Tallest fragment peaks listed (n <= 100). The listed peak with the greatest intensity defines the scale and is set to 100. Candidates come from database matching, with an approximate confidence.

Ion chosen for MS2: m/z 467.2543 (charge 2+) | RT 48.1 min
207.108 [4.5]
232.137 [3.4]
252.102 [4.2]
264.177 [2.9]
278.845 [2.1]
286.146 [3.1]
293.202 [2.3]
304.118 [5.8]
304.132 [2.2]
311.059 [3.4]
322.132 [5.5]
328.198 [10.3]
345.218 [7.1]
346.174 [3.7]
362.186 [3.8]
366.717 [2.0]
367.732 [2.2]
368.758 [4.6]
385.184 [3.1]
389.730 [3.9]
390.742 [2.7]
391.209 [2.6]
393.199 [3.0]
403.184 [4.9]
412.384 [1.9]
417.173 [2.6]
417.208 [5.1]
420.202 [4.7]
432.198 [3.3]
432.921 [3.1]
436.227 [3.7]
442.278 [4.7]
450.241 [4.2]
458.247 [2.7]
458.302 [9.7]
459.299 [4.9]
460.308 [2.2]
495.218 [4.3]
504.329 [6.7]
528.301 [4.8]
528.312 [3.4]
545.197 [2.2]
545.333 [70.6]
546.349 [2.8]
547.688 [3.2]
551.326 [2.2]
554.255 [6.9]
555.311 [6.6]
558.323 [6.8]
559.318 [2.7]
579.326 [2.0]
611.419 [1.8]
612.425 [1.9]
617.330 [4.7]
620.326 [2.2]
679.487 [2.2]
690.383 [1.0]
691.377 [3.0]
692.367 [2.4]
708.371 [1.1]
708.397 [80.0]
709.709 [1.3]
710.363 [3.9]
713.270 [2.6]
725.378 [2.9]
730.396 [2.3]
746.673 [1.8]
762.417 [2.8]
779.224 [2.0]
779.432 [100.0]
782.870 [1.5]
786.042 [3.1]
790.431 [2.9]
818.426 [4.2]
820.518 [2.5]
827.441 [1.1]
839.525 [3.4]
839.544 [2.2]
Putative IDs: {"GPAYSILGR": "confident"}
PTMs: none | Molecular formula: C42H68N12O12 | Theoretical neutral mass: 932.5080 Da | Mass error: -14.9 ppm | Matched intensity: 57% | Bonds covered: 6 of 8 | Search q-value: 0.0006 | Measured neutral mass: 932.494 Da | Cleavage: one end was not made by the enzyme
Assigned peaks:
y2: 232.137
y3-NH3: 328.198
y3: 345.218
prec-H2O(2+): 458.247
y4: 458.302
y5-NH3: 528.312
y5: 545.333
y6-H2O: 690.383
y6-NH3: 691.377
y6: 708.397
y7: 779.432

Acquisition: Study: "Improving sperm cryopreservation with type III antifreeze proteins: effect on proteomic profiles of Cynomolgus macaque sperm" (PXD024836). Experimental condition: organism: Macaca fascicularis; material: sperm. Protease: trypsin. Spectra from timsTOF Pro.